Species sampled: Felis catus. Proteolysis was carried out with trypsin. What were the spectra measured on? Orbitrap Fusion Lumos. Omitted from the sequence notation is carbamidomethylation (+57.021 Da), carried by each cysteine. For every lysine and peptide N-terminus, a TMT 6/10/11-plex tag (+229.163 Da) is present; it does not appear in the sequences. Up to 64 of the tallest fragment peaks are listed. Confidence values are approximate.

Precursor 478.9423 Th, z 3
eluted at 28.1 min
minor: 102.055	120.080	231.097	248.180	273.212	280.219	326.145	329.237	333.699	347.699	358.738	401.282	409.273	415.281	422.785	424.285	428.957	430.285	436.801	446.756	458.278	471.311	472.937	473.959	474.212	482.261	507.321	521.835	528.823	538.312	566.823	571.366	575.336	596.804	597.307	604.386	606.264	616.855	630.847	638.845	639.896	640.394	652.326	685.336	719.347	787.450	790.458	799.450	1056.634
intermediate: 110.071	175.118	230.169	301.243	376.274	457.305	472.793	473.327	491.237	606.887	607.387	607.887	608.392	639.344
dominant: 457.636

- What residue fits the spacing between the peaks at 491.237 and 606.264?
  They sit 115.027 apart, and that matches asparagine (N) with deamidation (residue mass 115.027).

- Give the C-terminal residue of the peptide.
  R, arginine.

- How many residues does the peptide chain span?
  8 residues.

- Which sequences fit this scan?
  KELN[Deamidated]MGQR 0.99

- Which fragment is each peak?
  102.06 imm E, 175.12 y1, 230.17 tag ion, 358.74 b2^2, 415.28 b3^2, 472.79 b4^2, 472.94 p-H2O^3, 474.21 y4-NH3, 491.24 y4, 538.31 b5^2, 566.82 b6^2, 606.26 y5, 630.85 b7^2, 719.35 y6

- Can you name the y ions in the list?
  y1, y4, y5 and y6.

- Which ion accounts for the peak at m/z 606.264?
  At m/z 606.264 the ion is y5, which denotes the last 5 residues (NMGQR), charge 1+.

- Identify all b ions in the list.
  b2, b3, b4, b5, b6 and b7.

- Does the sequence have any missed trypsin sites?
  Yes: after K1 (1 in all).